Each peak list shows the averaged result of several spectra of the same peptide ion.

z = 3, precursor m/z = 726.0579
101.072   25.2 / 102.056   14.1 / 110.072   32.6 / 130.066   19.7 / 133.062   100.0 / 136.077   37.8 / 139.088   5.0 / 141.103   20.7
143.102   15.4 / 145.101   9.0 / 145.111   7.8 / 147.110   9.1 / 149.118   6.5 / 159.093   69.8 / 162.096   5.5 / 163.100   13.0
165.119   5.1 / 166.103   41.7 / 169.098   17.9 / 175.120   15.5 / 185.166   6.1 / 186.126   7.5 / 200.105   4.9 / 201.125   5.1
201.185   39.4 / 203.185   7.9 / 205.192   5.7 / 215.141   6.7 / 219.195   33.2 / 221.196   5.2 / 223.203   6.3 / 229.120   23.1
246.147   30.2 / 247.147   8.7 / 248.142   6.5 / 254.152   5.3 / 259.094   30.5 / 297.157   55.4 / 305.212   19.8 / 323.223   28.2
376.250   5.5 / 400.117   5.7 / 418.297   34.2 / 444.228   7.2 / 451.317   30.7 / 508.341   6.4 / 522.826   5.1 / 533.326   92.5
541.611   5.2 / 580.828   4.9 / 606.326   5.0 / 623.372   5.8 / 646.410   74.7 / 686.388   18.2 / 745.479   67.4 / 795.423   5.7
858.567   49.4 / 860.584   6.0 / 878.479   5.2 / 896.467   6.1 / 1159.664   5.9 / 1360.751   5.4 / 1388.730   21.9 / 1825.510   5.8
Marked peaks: 101.072: Q immonium; 133.062: y1; 141.103: int. PA-CO; 159.093: W immonium; 169.098: int. PA; 200.105: int. AQ; 229.120: y2-NH3; 246.147: y2; 247.147: int. FV; 297.157: int. PAQ; 305.212: tag ion; 418.297: b1; 444.228: int. PAQF; 533.326: b2; 646.410: b3; 745.479: b4; 858.567: b5; 1159.664: b7; 1360.751: a9; 1388.730: b9
Match: (+304.21)-IDIVLWDDNPAQFVIN (confidence 0.99)
PTMs: an iTRAQ 8-plex tag on the N-terminus
Formula: C94[13C]7H154N23[15N]O29
Calculated monoisotopic mass: 2175.1519 Da
Protein: Transcription termination/antitermination protein NusA (nusA, P0AFF6)
Location: 271-286
Order not shown by the fragments: W6-D7, D8-N9, P10-V14

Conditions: Sample origin: Escherichia coli. The spectra were recorded with HCD fragmentation.